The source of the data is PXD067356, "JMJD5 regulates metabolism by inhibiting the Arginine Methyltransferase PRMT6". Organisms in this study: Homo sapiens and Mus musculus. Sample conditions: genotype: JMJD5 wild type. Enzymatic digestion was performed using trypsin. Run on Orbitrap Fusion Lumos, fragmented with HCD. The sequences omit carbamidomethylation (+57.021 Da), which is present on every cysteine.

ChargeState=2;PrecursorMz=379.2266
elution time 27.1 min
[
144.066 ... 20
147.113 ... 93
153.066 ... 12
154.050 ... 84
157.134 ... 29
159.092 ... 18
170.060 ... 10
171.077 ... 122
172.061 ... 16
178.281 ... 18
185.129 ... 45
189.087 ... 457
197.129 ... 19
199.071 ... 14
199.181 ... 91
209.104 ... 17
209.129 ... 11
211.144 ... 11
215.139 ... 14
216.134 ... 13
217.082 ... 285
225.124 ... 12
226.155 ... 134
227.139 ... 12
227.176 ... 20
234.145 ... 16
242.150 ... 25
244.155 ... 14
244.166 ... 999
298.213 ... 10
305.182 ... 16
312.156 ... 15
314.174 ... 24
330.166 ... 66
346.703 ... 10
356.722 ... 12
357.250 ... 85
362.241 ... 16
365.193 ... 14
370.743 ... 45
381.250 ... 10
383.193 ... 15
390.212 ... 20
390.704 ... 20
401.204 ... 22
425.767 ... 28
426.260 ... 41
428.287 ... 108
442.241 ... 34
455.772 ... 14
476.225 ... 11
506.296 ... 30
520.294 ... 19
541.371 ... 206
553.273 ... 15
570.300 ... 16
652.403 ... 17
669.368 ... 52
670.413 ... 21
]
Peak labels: 147.113 (y1 +K); 244.166 (y2 +P); 357.250 (y3 +I); 428.287 (y4 +A); 541.371 (y5 +L); 670.413 (y6 +E); 217.082 (b2 +SE); 330.166 (b3 +L); 401.204 (b4 +A); 226.155 (y2-18); 227.139 (y2-17); 652.403 (y6-18); 199.071 (b2-18); 312.156 (b3-18); 383.193 (b4-18); 189.087 (a2); 157.134 (internal LA-28); 185.129 (internal LA); 211.144 (internal IP); 298.213 (internal LAI); 314.174 (internal ELA)
Interpretation: SELAIPK
Assignment confidence: 0.99
Mods: none
Elemental formula: C34H60N8O11
Precursor mass error: +0.6 ppm
Matched intensity: 73%
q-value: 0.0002
Neutral mass: 756.439 Da